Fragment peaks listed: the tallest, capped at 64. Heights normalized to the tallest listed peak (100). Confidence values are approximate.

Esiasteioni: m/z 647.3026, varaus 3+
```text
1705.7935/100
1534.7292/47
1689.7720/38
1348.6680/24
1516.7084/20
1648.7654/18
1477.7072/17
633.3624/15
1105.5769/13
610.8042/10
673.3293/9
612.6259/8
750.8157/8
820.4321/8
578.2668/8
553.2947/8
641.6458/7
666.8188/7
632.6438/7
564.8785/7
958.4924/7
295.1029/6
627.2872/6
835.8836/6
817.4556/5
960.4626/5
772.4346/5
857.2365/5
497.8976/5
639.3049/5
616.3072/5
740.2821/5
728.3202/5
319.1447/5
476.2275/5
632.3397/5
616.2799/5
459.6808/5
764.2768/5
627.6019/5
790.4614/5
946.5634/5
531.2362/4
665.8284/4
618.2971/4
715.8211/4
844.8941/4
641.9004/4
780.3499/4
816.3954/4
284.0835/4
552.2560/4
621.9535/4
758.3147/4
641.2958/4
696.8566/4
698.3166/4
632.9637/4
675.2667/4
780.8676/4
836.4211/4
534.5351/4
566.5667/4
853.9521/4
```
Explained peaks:
633.36	y5
1105.58	y9
553.29	y9++
610.80	y10++ +D
1348.67	y11 +Q
1477.71	y12 +E
1534.73	y13 +G
1648.77	y14 +N
1705.79	y15 +G
772.43	y6-NH3
665.83	y11-H2O++
1516.71	y13-H2O
844.89	y15-NH3++
641.30	precursor-H2O+++
Proposed sequence: SFGNGEQDC(cam)GVRPLFEK
How sure: secure, 99%
PTMs: carbamidomethylation on C9
Monoisotopic mass: 1938.8894 Da
Precursor mass error: -1.8 ppm
Precursor neutral mass: 1938.886 Da
Order not shown by the fragments: S1-F2, C9-R12, P13-K17

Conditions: Peptides were produced with trypsin as the protease. The instrument in this experiment was timsTOF Pro.